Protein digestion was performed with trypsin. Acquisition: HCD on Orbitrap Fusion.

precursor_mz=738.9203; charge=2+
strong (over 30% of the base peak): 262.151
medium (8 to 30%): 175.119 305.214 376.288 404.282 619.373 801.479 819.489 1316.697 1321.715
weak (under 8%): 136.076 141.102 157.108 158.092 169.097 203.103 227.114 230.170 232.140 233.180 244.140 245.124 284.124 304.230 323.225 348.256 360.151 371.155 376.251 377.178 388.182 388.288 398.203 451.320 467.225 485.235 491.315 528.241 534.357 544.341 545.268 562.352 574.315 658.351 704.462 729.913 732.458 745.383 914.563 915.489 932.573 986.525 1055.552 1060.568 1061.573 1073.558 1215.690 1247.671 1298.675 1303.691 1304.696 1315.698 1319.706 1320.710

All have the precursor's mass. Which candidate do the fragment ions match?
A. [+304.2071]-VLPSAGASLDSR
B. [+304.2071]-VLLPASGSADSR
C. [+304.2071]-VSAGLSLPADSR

It's C: [+304.2071]-VSAGLSLPADSR. b and y ions that find a matching peak: 6 for A, 6 for B and 17 for C.

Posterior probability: 0.99
Fragment annotation: 141.102 int PA-CO, 157.108 y1-H2O, 158.092 y1-NH3, 169.097 int PA, 175.119 y1, 244.140 y2-H2O, 245.124 y2-NH3, 262.151 y2, 284.124 int PAD, 305.214 tag ion, 360.151 y3-NH3, 371.155 int PADS, 376.288 a1, 377.178 y3, 404.282 b1, 491.315 b2, 528.241 y5-NH3, 534.357 a3, 544.341 b3-H2O, 545.268 y5, 562.352 b3, 619.373 b4, 658.351 y6, 704.462 a5, 729.913 precursor-H2O²⁺, 732.458 b5, 745.383 y7, 801.479 b6-H2O, 819.489 b6, 914.563 b7-H2O, 915.489 y9, 932.573 b7, 986.525 y10, 1055.552 y11-H2O, 1073.558 y11, 1215.690 b10